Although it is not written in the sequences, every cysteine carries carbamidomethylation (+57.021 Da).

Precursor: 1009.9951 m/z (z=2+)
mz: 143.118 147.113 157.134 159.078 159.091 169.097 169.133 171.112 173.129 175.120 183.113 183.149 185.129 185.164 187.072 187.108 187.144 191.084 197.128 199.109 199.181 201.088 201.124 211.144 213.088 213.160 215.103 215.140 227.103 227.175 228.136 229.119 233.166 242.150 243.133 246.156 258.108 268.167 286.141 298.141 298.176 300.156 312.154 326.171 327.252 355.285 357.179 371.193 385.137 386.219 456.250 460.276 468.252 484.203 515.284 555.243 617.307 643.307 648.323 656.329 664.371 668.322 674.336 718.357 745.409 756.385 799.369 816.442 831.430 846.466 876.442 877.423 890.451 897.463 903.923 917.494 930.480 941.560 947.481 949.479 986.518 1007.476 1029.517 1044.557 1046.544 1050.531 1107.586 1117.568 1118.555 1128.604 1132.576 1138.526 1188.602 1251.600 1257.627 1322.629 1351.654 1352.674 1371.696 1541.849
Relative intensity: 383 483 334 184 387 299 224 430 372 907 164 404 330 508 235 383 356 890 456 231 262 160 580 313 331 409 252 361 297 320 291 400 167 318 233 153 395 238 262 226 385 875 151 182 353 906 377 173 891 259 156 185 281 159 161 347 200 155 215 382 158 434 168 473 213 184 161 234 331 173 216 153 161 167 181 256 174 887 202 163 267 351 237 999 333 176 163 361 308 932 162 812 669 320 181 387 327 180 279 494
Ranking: {"VLPDGDVAIMMVEAEATEK picked at isotope +1": 0.90}
Bonds covered: 8 of 18; Neutral mass: 2017.976 Da (M+1 peak); Residues whose order the peaks leave open: V1-L2, P3-V7, V12-E13, A14-E18
Assigned peaks:
y1: 147.113
a2: 185.164
b2: 213.160
y11-H2O 2+: 617.307
y6: 648.323
y8: 876.442
y9: 1007.476
y10: 1138.526
y11: 1251.600
y12: 1322.629
b13-H2O: 1352.674

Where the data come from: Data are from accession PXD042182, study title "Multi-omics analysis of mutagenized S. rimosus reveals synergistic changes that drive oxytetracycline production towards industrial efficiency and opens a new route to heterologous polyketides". This one is from Streptomyces rimosus subsp. rimosus. Experimental condition: material: cells. The protease used was trypsin. The instrument in this experiment was Q Exactive HF. Processing: isotope clusters collapsed and converted to charge 1; other peaks left as measured.